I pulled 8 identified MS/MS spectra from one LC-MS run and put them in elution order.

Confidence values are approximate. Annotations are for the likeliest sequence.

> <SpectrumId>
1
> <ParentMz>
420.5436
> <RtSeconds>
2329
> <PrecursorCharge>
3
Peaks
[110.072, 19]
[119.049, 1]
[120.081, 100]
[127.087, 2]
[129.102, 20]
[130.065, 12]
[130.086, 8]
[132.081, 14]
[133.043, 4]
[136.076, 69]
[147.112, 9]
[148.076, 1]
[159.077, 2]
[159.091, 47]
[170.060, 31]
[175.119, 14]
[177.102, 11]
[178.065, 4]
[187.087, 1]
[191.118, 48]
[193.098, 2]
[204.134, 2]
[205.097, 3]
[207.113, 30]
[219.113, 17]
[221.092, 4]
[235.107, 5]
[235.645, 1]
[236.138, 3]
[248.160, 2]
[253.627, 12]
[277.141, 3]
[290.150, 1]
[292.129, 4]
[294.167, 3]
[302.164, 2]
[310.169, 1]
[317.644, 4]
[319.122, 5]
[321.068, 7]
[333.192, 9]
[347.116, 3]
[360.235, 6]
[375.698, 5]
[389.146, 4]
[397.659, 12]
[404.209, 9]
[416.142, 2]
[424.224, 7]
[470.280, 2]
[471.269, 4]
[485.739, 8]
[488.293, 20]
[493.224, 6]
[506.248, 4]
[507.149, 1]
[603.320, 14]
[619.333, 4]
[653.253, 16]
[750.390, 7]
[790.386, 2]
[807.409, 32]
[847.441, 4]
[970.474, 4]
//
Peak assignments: immonium F at 120.08, immonium Y at 136.08, y1 at 175.12, internal GF-CO at 177.10, a2 at 191.12, internal YG-CO at 193.10, internal GF at 205.10, internal AY-CO at 207.11, b2 at 219.11, internal YG at 221.09, internal AY at 235.11, y4-NH3++ at 236.14, b3 at 290.15, internal AYG at 292.13, y5++ at 302.16, y3 at 360.24, y6++ at 375.70, y7++ at 404.21, y4-H2O at 470.28, y4-NH3 at 471.27, y8++ at 485.74, y4 at 488.29, y5 at 603.32, y6 at 750.39, y7-NH3 at 790.39, y7 at 807.41, y8 at 970.47
Best match: AFAYGFDQGKR
Match confidence: high
Also possible: -
Formula: C58H82N16O16
Error: -0.4 ppm
Stretches of unproven order: A1-F2, G9-K10

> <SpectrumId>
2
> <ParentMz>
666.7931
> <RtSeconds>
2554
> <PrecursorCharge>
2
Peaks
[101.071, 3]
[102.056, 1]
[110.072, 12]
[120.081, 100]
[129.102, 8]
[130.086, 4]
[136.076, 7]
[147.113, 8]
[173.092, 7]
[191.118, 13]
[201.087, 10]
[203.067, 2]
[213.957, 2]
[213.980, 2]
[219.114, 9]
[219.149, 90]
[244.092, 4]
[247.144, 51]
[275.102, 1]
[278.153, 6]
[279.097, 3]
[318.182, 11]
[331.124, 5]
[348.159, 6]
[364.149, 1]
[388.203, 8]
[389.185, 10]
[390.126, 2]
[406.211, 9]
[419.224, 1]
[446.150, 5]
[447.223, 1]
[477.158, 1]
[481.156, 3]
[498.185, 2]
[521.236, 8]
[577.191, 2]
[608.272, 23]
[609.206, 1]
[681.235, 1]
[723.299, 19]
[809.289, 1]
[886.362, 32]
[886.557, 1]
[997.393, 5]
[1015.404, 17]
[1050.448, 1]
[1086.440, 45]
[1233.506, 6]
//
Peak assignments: immonium Q at 101.07, immonium E at 102.06, immonium F at 120.08, y1-H2O at 129.10, y1-NH3 at 130.09, immonium Y at 136.08, y1 at 147.11, internal AE-CO at 173.09, internal FA-CO at 191.12, internal AE at 201.09, internal DS at 203.07, internal FA at 219.11, a2 at 219.15, internal DQ at 244.09, b2 at 247.14, y2 at 278.15, internal YD at 279.10, b3 at 318.18, internal SDQ at 331.12, internal AEY at 364.15, y3-H2O at 388.20, y3-NH3 at 389.19, y3 at 406.21, internal DSDQ at 446.15, b4 at 447.22, internal YDSD at 481.16, y4 at 521.24, y5 at 608.27, y6 at 723.30, y7 at 886.36, y8-H2O at 997.39, y8 at 1015.40, y9 at 1086.44, y10 at 1233.51
Best match: VFAEYDSDQMK
Match confidence: high
Also possible: -
Formula: C58H85N13O21S
Error: +1.0 ppm
Protein's organism: Dreissena polymorpha
Stretches of unproven order: none

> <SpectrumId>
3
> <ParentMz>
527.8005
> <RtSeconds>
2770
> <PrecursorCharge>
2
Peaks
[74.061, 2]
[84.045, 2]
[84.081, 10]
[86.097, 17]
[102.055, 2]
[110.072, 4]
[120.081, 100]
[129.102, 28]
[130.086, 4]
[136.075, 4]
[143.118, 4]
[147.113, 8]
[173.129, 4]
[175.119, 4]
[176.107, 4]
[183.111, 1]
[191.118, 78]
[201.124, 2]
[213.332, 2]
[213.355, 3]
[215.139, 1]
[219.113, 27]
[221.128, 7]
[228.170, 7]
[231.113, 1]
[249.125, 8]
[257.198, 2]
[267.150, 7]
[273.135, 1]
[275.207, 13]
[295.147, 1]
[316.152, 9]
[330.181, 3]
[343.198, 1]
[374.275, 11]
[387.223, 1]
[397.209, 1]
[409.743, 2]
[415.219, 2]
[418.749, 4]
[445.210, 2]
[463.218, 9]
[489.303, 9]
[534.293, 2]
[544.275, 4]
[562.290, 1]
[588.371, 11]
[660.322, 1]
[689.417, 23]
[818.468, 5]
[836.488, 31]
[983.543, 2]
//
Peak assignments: immonium T at 74.06, immonium K-NH3 at 84.08, immonium F at 120.08, y1-H2O at 129.10, y1-NH3 at 130.09, y1 at 147.11, internal TV-CO at 173.13, internal TV-H2O at 183.11, a2 at 191.12, internal TV at 201.12, b2 at 219.11, internal FT-CO at 221.13, internal VK at 228.17, internal FT-H2O at 231.11, internal FT at 249.13, y2-H2O at 257.20, internal FF-CO at 267.15, y2 at 275.21, internal FF at 295.15, internal TVD at 316.15, internal DVK at 343.20, y3 at 374.28, y7-H2O++ at 409.74, internal TVDV at 415.22, y7++ at 418.75, internal FTVD at 463.22, y4 at 489.30, y5 at 588.37, y6 at 689.42, y7 at 836.49
Best match: AFFTVDVKK
Match confidence: high
Also possible: -
Formula: C51H79N11O13
Error: +0.5 ppm
Stretches of unproven order: A1-F2

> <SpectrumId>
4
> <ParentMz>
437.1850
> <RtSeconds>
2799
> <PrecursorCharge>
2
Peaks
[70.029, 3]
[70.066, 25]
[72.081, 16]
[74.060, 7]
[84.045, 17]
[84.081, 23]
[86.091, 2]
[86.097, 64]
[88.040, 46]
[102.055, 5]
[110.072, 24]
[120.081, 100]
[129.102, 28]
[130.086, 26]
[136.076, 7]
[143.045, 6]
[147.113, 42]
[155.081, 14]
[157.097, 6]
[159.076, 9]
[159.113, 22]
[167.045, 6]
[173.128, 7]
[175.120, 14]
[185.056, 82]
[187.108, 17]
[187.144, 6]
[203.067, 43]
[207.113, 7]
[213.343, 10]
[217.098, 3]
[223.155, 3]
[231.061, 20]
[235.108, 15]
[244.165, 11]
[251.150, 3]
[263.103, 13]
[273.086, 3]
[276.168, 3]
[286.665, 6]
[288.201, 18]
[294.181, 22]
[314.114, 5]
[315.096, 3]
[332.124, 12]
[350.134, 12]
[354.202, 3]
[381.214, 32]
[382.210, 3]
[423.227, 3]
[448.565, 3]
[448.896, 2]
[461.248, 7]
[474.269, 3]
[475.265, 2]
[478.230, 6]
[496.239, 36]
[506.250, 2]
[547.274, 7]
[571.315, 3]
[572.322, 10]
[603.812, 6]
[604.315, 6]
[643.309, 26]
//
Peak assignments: immonium K-NH3 at 84.08, a1 at 88.04, immonium F at 120.08, y1-H2O at 129.10, y1-NH3 at 130.09, y1 at 147.11, a2 at 203.07, internal SF-CO at 207.11, internal SF-H2O at 217.10, b2 at 231.06, internal SF at 235.11, internal DF at 263.10, y2-H2O at 276.17, y2 at 294.18, a3 at 350.13, y3 at 381.21, y4-H2O at 478.23, y4 at 496.24, y5 at 643.31
Best match: DDFDSFK
Match confidence: high
Also possible: -
Formula: C39H52N8O15
Error: +0.3 ppm
Stretches of unproven order: none

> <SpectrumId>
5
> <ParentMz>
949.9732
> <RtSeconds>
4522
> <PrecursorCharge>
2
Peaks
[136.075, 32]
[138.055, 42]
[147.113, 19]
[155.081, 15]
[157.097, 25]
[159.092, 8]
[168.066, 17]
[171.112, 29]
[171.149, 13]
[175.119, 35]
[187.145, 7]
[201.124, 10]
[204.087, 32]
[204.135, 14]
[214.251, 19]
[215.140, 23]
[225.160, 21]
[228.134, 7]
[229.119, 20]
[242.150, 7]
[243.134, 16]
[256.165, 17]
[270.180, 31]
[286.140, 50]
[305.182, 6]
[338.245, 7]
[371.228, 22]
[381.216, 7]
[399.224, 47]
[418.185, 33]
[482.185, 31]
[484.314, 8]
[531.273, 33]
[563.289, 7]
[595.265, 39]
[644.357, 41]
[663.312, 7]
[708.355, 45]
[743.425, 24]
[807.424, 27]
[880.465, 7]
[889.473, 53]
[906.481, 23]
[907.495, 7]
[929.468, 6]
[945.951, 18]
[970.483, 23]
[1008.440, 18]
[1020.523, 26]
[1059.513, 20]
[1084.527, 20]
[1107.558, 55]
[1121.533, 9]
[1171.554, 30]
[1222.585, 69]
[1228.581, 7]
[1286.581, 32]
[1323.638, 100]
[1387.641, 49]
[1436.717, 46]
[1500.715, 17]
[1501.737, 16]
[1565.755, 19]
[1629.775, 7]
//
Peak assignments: immonium Y at 136.08, b2 at 171.11, y1 at 175.12, b3 at 270.18, internal GVE at 286.14, a4 at 371.23, b4-H2O at 381.22, b4 at 399.22, y3-CH4SO at 418.19, y3 at 482.19, y4-CH4SO at 531.27, y4 at 595.27, y5-CH4SO at 644.36, y5 at 708.36, y6-CH4SO at 743.43, y6 at 807.42, y7-CH4SO at 906.48, b9 at 929.47, y7 at 970.48, y8-CH4SO at 1020.52, y8 at 1084.53, y9-CH4SO at 1107.56, y9 at 1171.55, y10-CH4SO at 1222.59, y10 at 1286.58, y11-CH4SO at 1323.64, y11 at 1387.64, y12-CH4SO at 1436.72, y12 at 1500.72, y13-CH4SO at 1565.76, y13 at 1629.78
Best match: IGVELTDSNYVLLC(+57.02)M(+15.99)R
Match confidence: high
Also possible: -
Formula: C81H135N21O27S2
Error: +2.1 ppm
Protein's organism: Dreissena polymorpha
Stretches of unproven order: I1-G2, C14-M15

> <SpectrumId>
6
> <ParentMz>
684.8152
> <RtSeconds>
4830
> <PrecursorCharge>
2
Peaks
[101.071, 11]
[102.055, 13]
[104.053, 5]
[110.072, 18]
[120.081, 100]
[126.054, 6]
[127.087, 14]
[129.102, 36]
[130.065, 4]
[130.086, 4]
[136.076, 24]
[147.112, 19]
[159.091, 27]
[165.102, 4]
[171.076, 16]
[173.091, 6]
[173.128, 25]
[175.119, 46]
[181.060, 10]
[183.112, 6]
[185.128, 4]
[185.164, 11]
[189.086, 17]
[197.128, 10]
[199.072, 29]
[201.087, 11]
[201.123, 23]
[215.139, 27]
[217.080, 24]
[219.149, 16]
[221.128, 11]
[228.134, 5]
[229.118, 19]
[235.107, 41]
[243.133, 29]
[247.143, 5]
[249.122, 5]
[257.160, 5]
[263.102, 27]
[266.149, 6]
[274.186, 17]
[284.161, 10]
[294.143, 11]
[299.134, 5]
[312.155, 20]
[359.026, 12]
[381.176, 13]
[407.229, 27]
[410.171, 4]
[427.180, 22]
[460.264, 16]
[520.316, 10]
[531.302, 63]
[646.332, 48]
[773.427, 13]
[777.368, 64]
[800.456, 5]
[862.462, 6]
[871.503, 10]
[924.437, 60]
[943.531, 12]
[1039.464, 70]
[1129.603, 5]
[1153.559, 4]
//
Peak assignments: a1 at 102.06, immonium M at 104.05, immonium F at 120.08, immonium W at 159.09, internal SI-CO at 173.13, y1 at 175.12, internal SI-H2O at 183.11, a2 at 189.09, b2-H2O at 199.07, internal SI at 201.12, b2 at 217.08, internal ID at 229.12, internal DF-CO at 235.11, y2-NH3 at 257.16, internal DF at 263.10, y2 at 274.19, b3-H2O at 312.16, b4-H2O at 427.18, y3 at 460.26, y4 at 531.30, y5 at 646.33, y6 at 777.37, y7 at 924.44, y8 at 1039.46
Best match: ESIDFMDAWVR
Match confidence: high
Also possible: -
Formula: C61H89N15O19S
Error: -1.6 ppm
Protein's organism: Dreissena polymorpha
Stretches of unproven order: E1-S2

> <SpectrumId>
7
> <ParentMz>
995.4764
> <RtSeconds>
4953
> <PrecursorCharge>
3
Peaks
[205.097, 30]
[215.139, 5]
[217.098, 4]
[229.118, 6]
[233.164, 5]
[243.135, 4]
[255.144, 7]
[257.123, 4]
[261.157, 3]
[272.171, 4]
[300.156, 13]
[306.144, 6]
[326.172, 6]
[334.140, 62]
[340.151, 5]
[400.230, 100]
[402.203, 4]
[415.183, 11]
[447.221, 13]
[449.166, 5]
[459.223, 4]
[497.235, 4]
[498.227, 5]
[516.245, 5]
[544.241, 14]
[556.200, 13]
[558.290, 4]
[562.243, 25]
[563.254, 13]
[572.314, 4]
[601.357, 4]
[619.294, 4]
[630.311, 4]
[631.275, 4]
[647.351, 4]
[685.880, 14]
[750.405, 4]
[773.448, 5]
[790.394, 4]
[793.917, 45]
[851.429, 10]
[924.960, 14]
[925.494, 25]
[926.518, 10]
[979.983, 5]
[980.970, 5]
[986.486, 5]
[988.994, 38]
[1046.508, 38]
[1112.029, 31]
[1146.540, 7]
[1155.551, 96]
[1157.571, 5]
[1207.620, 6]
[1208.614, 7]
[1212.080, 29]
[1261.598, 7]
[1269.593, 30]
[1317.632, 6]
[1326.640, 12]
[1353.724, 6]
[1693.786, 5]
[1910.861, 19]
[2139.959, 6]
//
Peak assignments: b2 at 205.10, internal EL-CO at 215.14, internal LD at 229.12, internal EL at 243.14, y2-NH3 at 255.14, y2 at 272.17, internal GEL at 300.16, a3 at 306.14, b3 at 334.14, y4 at 400.23, internal GELD at 415.18, b4 at 447.22, y5-NH3 at 498.23, b5-H2O at 544.24, y13++ at 685.88, y14++ at 750.41, y15++ at 793.92, y16++ at 851.43, y17++ at 924.96, y18-H2O++ at 979.98, y18++ at 988.99, y19++ at 1046.51, y20++ at 1112.03, y21-H2O++ at 1146.54, y21++ at 1155.55, y22++ at 1212.08, y23++ at 1269.59, y24-NH3++ at 1317.63, y13-NH3 at 1353.72
Best match: FGELDISMDQFDSEAFARPLSLDGAPR
Match confidence: high
Also possible: -
Formula: C131H198N34O44S
Error: +1.7 ppm
Protein's organism: Dreissena polymorpha
Stretches of unproven order: F1-G2, A15-D23, G24-A25, P26-R27

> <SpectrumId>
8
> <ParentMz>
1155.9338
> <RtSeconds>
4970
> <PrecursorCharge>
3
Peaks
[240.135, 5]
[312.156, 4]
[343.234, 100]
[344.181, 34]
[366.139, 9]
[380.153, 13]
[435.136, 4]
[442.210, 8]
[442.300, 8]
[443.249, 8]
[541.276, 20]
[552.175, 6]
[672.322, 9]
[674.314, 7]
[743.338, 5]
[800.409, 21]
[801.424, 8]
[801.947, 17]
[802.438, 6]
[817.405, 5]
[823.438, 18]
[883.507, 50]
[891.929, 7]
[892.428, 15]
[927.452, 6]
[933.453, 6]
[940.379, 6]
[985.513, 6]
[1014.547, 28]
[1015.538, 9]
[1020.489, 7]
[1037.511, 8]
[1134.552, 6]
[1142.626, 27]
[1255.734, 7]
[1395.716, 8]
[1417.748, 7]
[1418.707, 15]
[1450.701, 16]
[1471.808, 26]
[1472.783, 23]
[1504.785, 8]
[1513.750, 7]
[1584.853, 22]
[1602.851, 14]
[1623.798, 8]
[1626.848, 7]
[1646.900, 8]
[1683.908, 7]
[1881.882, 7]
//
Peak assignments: y3 at 343.23, b3 at 344.18, internal PTGW at 442.21, y4 at 442.30, b4 at 443.25, internal PTGWV at 541.28, b6 at 674.31, b7-H2O at 743.34, b15-H2O++ at 817.41, y8 at 883.51, b16++ at 891.93, b16++ 13C at 892.43, y9 at 1014.55, b9 at 1037.51, y10 at 1142.63, y11 at 1255.73, b13 at 1450.70, y13 at 1471.81, y14 at 1584.85, b17 at 1881.88
Best match: TLEVC(+57.02)ASYLKDGISNMVISEIKMPTGWVPVK
Match confidence: fairly high
Also possible: -
Formula: C155H253N37O46S3
Error: +1.1 ppm
Protein's organism: Dreissena polymorpha
Stretches of unproven order: T1-E3, C5-A6, S7-L9, K10-I13, S14-M16, S19-E20, P24-W27, P29-K31

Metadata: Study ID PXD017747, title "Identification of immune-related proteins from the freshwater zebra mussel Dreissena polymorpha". The analysed material came from Dreissena polymorpha. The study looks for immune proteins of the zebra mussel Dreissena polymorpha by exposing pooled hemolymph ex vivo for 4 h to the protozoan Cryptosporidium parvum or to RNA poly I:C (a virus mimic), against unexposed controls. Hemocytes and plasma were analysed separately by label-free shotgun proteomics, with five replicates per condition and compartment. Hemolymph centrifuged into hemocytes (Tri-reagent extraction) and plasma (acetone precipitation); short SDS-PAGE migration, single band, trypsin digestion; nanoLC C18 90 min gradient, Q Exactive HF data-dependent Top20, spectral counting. The digest was prepared with trypsin. Instrument of acquisition: Q Exactive HF.